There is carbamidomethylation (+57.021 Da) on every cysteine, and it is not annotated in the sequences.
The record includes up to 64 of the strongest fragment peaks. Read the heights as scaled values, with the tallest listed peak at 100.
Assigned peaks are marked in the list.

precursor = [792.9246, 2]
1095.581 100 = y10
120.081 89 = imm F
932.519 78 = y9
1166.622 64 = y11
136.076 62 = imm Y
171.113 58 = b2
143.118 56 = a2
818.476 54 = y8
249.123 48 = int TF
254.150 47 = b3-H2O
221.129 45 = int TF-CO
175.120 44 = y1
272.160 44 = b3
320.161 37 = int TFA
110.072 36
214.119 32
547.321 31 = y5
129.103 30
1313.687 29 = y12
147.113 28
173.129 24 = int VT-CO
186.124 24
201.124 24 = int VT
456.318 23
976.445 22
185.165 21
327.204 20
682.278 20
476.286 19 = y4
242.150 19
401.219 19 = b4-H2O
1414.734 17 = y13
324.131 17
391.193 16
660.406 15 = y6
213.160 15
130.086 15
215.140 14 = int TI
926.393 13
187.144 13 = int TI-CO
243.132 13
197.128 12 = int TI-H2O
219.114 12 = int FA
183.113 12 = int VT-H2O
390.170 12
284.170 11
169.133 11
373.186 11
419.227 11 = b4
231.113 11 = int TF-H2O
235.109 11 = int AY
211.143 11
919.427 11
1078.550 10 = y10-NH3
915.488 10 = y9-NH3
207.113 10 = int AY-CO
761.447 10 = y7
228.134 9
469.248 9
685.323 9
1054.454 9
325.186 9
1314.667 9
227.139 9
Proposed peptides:
  AVTFAYNGTIASTLR - very high
PTMs: none | Molecular formula: C71H113N19O22 | Monoisotopic mass: 1583.8308 Da | Precursor mass error: +2.5 ppm | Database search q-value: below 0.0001 | Source protein: Cytochrome b-c1 complex subunit 7 (CELE_T02H6.11, Q9N5E4)

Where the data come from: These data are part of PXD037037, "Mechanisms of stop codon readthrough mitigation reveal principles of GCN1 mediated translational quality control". Species in the dataset: Caenorhabditis elegans and Homo sapiens. Digestion protease: trypsin. For these measurements the instrument was Q Exactive HF and fragmentation was done by HCD.